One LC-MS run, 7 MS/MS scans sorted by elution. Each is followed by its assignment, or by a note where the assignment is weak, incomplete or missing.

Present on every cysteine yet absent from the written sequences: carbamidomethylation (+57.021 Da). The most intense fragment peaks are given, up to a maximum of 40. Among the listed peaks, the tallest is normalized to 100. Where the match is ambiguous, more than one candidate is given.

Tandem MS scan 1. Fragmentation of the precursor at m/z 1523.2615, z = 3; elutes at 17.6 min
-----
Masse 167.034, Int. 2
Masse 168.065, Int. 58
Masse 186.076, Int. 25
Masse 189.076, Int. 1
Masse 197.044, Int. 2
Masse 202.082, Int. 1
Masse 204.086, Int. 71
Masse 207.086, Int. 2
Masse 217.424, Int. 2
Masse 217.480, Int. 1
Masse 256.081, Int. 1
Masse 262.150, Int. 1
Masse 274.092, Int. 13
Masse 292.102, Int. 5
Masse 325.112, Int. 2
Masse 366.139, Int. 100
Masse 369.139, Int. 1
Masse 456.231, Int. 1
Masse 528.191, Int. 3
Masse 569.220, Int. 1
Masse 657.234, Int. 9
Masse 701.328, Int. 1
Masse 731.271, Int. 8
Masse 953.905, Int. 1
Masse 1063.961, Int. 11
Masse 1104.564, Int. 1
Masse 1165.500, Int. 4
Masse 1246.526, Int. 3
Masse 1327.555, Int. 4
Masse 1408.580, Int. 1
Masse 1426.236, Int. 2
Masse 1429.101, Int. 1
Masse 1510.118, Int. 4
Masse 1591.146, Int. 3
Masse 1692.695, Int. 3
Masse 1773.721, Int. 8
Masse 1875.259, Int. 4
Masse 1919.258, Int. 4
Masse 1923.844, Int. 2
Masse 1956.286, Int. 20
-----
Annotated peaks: 262.150 y2+, 456.231 y4+, 701.328 y7+, 202.082 b2+, 168.065 HexNAc-2H2O, 186.076 HexNAc-H2O, 204.086 HexNAc, 274.092 NeuAc-H2O, 292.102 NeuAc, 366.139 HexHexNAc, 528.191 Hex2HexNAc, 657.234 HexHexNAcNeuAc, 1063.961 Y1++, 1165.500 Y2++, 1246.526 Y3++, 1327.555 Y4++, 1408.580 Y5++, 1923.844 Y0+
Best match: NSGLYTCQAN[+2643.9414]NSASGHSR - fairly confident

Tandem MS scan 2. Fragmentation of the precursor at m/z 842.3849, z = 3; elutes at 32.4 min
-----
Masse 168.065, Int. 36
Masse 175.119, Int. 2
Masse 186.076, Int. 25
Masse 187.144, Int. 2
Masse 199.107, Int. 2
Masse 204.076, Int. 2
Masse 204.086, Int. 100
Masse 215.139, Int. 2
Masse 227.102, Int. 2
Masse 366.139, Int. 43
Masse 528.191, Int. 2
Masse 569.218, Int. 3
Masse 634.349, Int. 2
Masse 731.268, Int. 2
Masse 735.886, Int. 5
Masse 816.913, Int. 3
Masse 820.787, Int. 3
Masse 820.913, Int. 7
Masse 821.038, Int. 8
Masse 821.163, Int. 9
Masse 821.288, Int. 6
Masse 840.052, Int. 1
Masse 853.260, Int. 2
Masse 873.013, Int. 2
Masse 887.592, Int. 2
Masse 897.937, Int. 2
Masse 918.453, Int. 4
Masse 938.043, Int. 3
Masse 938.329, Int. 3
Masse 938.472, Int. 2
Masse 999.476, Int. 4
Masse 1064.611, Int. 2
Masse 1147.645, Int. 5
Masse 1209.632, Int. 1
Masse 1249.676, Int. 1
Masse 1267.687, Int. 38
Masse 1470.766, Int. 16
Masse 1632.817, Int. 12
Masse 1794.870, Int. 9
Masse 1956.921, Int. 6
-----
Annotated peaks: 175.119 y1+, 215.139 b2+, 187.144 a2+, 168.065 HexNAc-2H2O, 186.076 HexNAc-H2O, 204.086 HexNAc, 366.139 HexHexNAc, 528.191 Hex2HexNAc, 634.349 Y1++, 735.886 Y2++, 816.913 Y3++, 897.937 Y4++, 1064.611 Y0+, 1267.687 Y1+, 1470.766 Y2+, 1632.817 Y3+, 1794.870 Y4+, 1956.921 Y5+
Best match: TLTLFN[+1460.5288]VTR - fairly confident

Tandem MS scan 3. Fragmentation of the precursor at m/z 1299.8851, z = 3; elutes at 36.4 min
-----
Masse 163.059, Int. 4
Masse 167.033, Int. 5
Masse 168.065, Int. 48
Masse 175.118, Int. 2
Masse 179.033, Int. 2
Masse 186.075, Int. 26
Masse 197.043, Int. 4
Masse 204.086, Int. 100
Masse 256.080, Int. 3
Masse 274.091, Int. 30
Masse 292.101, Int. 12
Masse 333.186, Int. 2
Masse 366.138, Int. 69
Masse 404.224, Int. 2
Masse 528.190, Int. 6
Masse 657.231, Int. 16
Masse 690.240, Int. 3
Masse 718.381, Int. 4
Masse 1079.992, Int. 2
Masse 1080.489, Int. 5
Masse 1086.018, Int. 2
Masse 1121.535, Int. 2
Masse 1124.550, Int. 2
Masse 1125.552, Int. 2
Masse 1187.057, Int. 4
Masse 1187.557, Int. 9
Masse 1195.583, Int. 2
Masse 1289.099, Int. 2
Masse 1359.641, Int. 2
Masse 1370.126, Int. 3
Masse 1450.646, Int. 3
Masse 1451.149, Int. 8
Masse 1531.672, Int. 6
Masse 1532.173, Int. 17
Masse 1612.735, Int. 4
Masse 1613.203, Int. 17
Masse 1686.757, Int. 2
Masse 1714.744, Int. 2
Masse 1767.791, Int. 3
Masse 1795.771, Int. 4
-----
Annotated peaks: 175.118 y1+, 333.186 y3+, 404.224 y4+, 718.381 y7+, 1124.550 y10+, 1195.583 y11+, 1612.735 y15-H2O+, 168.065 HexNAc-2H2O, 186.075 HexNAc-H2O, 204.086 HexNAc, 366.138 HexHexNAc, 528.190 Hex2HexNAc, 1187.057 Y1++, 1450.646 Y4++, 1531.672 Y5++, 1125.552 y10+ isotope, 1187.557 Y1++ isotope, 1451.149 Y4++ isotope, 1532.173 Y5++ isotope
Best match: ITPNNNGTYACFVSNLATGR with an N-glycan of about 1728 Da, composition not settled - fairly confident

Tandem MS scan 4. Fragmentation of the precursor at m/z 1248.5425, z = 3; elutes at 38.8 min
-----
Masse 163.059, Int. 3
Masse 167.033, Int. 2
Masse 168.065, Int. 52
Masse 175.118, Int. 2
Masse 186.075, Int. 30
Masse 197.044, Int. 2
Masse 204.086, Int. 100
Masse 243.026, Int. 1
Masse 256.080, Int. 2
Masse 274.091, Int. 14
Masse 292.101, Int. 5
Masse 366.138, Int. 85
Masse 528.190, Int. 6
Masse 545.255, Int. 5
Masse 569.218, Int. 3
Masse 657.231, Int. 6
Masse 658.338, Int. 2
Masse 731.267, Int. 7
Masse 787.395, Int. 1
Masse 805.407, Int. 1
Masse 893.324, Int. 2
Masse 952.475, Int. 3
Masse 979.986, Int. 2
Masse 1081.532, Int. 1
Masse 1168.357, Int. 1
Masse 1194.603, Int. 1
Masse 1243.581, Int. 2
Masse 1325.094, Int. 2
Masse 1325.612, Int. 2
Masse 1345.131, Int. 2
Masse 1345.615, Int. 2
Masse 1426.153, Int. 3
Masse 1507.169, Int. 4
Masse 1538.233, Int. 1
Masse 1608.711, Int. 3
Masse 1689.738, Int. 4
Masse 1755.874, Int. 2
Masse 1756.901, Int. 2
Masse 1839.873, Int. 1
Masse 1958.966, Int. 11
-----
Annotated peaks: 545.255 y5+, 658.338 y6+, 805.407 y7+, 952.475 y8+, 787.395 b8-NH3+, 1081.532 b10-NH3+, 1194.603 b11-NH3+, 168.065 HexNAc-2H2O, 186.075 HexNAc-H2O, 204.086 HexNAc, 366.138 HexHexNAc, 528.190 Hex2HexNAc, 979.986 Y1++, 1243.581 Y4++, 1755.874 Y0+, 1958.966 Y1+
Best match: YLGNATAIFFLPDEGK with an N-glycan of about 1988 Da, composition not settled - fairly confident

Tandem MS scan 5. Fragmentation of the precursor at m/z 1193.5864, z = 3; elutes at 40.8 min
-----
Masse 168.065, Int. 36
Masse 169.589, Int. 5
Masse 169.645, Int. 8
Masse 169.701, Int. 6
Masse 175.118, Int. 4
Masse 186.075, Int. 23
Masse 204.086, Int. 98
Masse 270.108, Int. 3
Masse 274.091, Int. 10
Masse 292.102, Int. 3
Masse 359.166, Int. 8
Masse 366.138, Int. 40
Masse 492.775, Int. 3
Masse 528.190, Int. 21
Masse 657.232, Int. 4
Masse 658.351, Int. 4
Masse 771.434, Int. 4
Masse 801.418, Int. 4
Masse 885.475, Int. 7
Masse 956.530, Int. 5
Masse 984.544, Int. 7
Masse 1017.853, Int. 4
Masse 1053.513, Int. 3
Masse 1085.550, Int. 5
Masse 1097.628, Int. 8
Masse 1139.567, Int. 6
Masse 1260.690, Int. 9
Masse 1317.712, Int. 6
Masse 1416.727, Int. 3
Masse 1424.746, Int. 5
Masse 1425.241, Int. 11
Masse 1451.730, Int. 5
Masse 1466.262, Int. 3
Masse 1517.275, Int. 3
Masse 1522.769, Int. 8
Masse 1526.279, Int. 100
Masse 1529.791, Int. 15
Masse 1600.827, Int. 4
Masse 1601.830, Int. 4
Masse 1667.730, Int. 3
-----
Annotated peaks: 175.118 y1+, 359.166 b3+, 658.351 b6+, 771.434 b7+, 885.475 b8+, 984.544 b9+, 492.775 b9++, 1097.628 b10+, 1260.690 b11+, 1317.712 b12+, 1529.791 b14+, 1600.827 b15+, 168.065 HexNAc-2H2O, 186.075 HexNAc-H2O, 204.086 HexNAc, 366.138 HexHexNAc, 528.190 Hex2HexNAc, 1017.853 Y1+++, 1085.550 Y2+++, 1139.567 Y3+++, 1424.746 Y0++, 1526.279 Y1++, 270.108 int GPD, 1425.241 Y0++ isotope, 1601.830 b15+ isotope
Best match: RSDSVILNVLYGPDAPTISPLNTSYR, glycosylated (about 730 Da of glycan, composition uncertain) - fairly confident

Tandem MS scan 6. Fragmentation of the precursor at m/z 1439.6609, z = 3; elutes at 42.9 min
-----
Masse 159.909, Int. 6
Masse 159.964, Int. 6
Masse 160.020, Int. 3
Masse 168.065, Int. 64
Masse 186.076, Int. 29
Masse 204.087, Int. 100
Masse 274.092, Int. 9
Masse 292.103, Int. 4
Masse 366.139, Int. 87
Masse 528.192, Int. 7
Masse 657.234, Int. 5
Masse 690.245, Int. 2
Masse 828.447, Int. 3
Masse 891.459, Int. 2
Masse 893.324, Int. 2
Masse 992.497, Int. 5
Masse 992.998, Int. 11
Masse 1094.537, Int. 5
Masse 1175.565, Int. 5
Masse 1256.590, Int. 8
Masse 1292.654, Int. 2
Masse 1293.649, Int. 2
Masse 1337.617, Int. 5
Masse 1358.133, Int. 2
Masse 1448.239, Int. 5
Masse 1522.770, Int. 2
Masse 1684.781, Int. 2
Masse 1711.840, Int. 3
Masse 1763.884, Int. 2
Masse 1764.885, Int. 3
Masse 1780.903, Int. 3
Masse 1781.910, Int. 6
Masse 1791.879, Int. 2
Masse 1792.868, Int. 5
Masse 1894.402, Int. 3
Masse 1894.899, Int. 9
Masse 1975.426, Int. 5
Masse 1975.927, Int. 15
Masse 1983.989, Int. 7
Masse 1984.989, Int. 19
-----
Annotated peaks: no ion series assigned
Best match: no peptide assigned

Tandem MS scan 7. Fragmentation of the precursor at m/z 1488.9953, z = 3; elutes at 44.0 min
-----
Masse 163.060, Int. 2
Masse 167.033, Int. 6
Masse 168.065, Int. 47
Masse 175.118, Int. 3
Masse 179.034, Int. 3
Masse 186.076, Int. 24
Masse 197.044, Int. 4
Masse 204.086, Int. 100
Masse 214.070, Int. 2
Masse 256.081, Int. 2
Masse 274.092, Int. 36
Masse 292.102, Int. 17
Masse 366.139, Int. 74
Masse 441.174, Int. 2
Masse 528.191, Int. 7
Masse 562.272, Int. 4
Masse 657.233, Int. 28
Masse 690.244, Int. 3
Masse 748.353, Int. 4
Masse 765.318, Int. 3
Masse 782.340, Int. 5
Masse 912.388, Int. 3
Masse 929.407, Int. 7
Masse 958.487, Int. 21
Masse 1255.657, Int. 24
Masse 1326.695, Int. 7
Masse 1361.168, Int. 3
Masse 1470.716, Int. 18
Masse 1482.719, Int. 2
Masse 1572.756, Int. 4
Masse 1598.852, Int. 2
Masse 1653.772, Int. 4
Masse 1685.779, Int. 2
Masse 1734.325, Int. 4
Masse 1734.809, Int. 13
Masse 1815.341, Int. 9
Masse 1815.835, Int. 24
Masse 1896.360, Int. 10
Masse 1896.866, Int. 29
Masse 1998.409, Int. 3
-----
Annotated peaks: 175.118 y1+, 562.272 y5+, 748.353 y6+, 958.487 y8+, 1255.657 y11+, 1326.695 y12+, 782.340 b7+, 929.407 b8+, 765.318 b7-NH3+, 912.388 b8-NH3+, 168.065 HexNAc-2H2O, 186.076 HexNAc-H2O, 204.086 HexNAc, 366.139 HexHexNAc, 528.191 Hex2HexNAc, 1470.716 Y1++, 1815.341 Y5++, 441.174 int PNND, 1815.835 Y5++ isotope
Best match: NPNNDQVFPNGTLAPSIPIWGGSWR, glycosylated (about 1728 Da of glycan, composition uncertain) - fairly confident

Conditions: The sample was digested using trypsin. Dissociation method: HCD.